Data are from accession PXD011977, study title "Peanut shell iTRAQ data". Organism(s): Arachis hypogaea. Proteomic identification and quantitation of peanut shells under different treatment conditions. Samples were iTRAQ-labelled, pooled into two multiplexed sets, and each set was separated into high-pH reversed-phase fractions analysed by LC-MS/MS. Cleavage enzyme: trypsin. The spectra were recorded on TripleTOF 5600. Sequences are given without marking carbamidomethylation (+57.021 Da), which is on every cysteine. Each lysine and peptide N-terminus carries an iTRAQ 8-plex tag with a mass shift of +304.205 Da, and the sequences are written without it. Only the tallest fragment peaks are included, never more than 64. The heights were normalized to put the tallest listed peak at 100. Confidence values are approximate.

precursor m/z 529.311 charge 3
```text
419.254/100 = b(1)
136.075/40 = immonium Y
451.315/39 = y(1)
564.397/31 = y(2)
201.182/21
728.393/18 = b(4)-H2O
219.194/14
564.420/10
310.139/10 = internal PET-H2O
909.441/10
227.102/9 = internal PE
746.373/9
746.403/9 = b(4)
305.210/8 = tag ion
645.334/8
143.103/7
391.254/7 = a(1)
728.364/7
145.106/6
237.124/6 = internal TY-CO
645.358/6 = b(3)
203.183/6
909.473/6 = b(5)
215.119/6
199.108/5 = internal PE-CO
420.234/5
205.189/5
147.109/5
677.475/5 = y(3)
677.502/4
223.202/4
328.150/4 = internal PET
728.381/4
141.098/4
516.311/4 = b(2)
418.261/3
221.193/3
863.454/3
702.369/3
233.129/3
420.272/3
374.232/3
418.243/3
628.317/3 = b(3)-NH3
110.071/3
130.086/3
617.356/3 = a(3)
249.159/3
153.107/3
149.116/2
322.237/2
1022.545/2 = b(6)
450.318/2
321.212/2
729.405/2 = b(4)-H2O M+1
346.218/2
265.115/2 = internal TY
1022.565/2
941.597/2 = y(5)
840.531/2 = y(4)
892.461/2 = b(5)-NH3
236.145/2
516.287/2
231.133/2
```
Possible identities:
* NPETYILK [99%]
Modified residues: only the fixed ones | Chemical formula: C59[13C]14H120N16[15N]2O20 | Explained intensity: 63% | Observed mass: 1584.911 Da | Order taken from the database: none